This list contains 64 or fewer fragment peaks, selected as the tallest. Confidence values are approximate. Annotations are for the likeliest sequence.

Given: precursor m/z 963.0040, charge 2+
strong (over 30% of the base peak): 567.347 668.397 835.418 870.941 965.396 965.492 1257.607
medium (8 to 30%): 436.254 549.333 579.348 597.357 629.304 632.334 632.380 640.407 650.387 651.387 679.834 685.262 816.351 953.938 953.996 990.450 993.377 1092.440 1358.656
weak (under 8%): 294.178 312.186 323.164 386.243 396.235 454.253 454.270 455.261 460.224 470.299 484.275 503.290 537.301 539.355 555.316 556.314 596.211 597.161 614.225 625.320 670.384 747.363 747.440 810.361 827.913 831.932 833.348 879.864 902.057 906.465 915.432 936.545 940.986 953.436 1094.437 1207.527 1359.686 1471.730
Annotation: y4 (503.290), y5 (632.334), y6 (747.363), y8 (990.450), y11 (1257.607), y11 2+ (629.304), y12 (1358.656), y12 2+ (679.834), y13 (1471.730), y15 2+ (835.418), y16 2+ (870.941), y17 2+ (906.465), b5 (454.270), b6 (567.347), b7 (668.397), b5-H2O (436.254), b6-H2O (549.333), b7-H2O (650.387), b8-H2O (747.440), a6 (539.355), a7 (640.407), precursor-H2O 2+ (953.996)
Best match: IAAPTITPGLNEDESLQR (almost certain)
PTMs: none
Formula: C82H137N23O30
Calculated mass: 1923.9902 Da
Mass error: +1.7 ppm
Bonds covered: 10 of 17
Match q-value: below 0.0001
Residues whose order the peaks leave open: P4-T5, P8-L10, N11-E12, S15-R18

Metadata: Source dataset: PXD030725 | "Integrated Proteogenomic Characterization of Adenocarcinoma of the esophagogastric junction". Source organism: Homo sapiens. Sample conditions: material: esophagogastric junction tissue. Protein digestion was performed with trypsin. Recorded on autoflex.